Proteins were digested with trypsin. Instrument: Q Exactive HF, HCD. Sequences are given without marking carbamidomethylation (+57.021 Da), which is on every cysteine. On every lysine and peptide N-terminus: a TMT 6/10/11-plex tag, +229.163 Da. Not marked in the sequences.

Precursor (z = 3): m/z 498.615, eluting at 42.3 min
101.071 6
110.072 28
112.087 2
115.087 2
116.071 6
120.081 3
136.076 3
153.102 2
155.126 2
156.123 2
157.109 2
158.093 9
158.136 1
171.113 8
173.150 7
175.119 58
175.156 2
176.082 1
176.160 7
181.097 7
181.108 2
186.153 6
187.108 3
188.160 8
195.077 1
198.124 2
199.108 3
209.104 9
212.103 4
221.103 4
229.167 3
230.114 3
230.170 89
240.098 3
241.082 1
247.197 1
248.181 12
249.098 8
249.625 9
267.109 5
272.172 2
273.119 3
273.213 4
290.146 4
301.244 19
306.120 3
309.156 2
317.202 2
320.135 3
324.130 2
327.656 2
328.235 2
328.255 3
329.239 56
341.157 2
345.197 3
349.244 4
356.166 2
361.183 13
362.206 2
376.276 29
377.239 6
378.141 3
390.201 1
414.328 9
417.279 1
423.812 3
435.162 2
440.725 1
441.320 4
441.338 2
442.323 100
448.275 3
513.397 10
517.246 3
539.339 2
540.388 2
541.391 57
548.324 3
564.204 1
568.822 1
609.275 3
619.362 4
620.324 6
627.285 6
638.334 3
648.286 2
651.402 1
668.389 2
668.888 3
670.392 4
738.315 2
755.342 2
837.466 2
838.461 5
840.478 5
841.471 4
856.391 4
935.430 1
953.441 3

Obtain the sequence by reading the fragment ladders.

The precursor is at m/z 498.615, its charge is 3+, and its neutral mass is 1492.823 Da.

Reading from the C-terminal end, the y series starts at water plus a proton (19.018):
y1 175.119: +156.101 = R
y2 290.146: +115.027 = D
y3 361.183: +71.037 = A
y5 627.285: +266.102 = a gap that fits E + H (order open)
y6 755.342: +128.057 = Q
y7 856.391: +101.049 = T
y8 953.441: +97.050 = P
Last y ion to whole peptide (MH+): 540.39 = an unread stretch

b ladder as read from the N-terminus, with a proton (1.007) as the base:
b1 329.239: +328.232 = V with the terminal +229.16
b2 442.323: +113.084 = L/I
b3 541.391: +99.068 = V

These singly charged ions give only part of the sequence: VLVPTQ{266.102}ADR. Read L as L or I.

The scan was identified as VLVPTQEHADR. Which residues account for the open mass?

266.102: EH, 266.102 by calculation
Calculated mass 1492.820 Da; observed 1492.823 Da.

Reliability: 0.99
Identified fragments: 101.071 Imm-Q | 110.072 Imm-H | 112.087 Imm-R-17 | 157.109 y1-18 | 158.093 y1-17 | 171.113 PT-28 internal | 175.119 y1 | 181.097 y3^2+ | 181.108 HA-28 internal | 199.108 PT internal | 209.104 HA internal | 212.103 TQ-18 internal | 230.114 TQ internal | 230.170 whole tag | 249.098 EH-18 internal | 249.625 y4^2+ | 267.109 EH internal | 273.119 y2-17 | 290.146 y2 | 301.244 a1 | 324.130 HAD internal | 329.239 b1 | 361.183 y3 | 414.328 a2 | 442.323 b2 | 513.397 a3 | 541.391 b3 | 609.275 y5-18 | 627.285 y5 | 738.315 y6-17 | 755.342 y6 | 856.391 y7 | 935.430 y8-18 | 953.441 y8